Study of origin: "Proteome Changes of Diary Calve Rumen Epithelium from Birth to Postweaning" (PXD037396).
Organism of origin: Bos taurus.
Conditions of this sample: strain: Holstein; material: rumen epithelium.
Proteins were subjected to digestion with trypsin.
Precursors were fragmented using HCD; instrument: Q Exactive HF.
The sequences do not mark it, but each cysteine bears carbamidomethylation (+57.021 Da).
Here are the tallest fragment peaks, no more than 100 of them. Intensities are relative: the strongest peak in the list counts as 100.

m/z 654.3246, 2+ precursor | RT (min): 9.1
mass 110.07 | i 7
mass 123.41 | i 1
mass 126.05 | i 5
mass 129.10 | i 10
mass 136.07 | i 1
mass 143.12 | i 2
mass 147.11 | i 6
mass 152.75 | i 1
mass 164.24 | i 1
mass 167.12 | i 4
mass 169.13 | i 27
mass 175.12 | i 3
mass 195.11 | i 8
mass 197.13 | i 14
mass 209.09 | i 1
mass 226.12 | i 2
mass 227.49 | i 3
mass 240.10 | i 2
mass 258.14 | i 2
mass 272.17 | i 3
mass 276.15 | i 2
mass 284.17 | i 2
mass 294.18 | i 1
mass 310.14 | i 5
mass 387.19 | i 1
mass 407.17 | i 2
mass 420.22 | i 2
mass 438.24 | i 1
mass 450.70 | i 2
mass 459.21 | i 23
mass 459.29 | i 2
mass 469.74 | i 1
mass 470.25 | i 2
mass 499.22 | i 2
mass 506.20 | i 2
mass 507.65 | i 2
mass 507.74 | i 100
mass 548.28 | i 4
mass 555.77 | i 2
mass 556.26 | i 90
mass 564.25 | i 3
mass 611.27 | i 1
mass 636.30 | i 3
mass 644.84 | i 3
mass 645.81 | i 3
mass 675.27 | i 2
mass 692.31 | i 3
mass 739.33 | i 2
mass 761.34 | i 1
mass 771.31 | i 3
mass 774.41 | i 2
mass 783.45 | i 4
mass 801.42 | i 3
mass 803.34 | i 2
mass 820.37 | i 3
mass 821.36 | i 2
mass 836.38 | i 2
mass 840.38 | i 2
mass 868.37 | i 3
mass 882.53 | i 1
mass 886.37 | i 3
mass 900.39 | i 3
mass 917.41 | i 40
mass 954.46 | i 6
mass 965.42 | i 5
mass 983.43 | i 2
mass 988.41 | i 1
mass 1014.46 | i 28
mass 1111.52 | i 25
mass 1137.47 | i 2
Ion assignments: 147.11 -> y1 +K, 276.15 -> y2 +E, 564.25 -> y4 +CQ, 692.31 -> y5 +Q, 917.41 -> y7 +PQ, 459.21 -> y7^2+, 1014.46 -> y8 +P, 507.74 -> y8^2+, 1111.52 -> y9 +P, 556.26 -> y9^2+, 197.13 -> b2 +PV, 294.18 -> b3 +P, 129.10 -> y1-H2O, 258.14 -> y2-H2O, 675.27 -> y5-NH3, 803.34 -> y6-NH3, 900.39 -> y7-NH3, 450.70 -> y7-NH3^2+, 169.13 -> a2, 645.81 -> precursor-NH3^2+, 167.12 -> PP-CO internal, 195.11 -> PP internal, 226.12 -> PQ internal, 420.22 -> PPPQ internal, 548.28 -> PPPQQ internal, 771.31 -> PQQCQE internal
Best candidate: PVPPPQQCQEK [firm, 99%]
Elemental formula: C56H90N16O18S; Mass error: +0.5 ppm; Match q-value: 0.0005; Observed mass: 1306.635 Da; Termini: one end was not made by the enzyme; Residues the ladder does not order: P1-V2, P5-Q6, C8-Q9